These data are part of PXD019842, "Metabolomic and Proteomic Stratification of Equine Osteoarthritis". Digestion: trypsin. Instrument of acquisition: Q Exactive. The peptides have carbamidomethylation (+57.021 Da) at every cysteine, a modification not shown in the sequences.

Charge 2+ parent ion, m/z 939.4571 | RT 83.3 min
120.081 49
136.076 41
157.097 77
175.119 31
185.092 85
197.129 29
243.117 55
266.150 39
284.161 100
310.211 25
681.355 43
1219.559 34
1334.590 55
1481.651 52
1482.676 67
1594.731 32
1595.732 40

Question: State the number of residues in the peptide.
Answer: The peptide is 15 residues long.

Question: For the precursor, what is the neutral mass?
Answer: Evaluating 2 × (m/z − 1.00728) gives 1876.900 Da.

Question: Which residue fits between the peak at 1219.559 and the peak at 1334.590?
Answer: The distance between the peaks is 115.031, which fits the residue mass of aspartate (D), 115.027.

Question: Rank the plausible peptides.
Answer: {"SPVLFDFFEDTELYR": "99%"}

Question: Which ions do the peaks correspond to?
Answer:
* 284.161 = b3
* 185.092 = b2
* 157.097 = a2
* 1334.590 = y10
* 1481.651 = y11
* 120.081 = imm. F
* 681.355 = y5
* 136.076 = imm. Y
* 1595.732 = y12 13C
* 266.150 = b3-H2O
* 1219.559 = y9
* 1594.731 = y12
* 175.119 = y1
* 197.129 = internal PV
* 310.211 = internal PVL

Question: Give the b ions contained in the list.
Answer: b2 and b3.

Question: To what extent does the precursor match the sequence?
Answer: The calculated m/z equals 939.4514; accordingly, the error equals +6.0 ppm.

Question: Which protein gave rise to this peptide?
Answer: Histidine-rich glycoprotein (hrg, A0A915VF08), residues 144 to 158.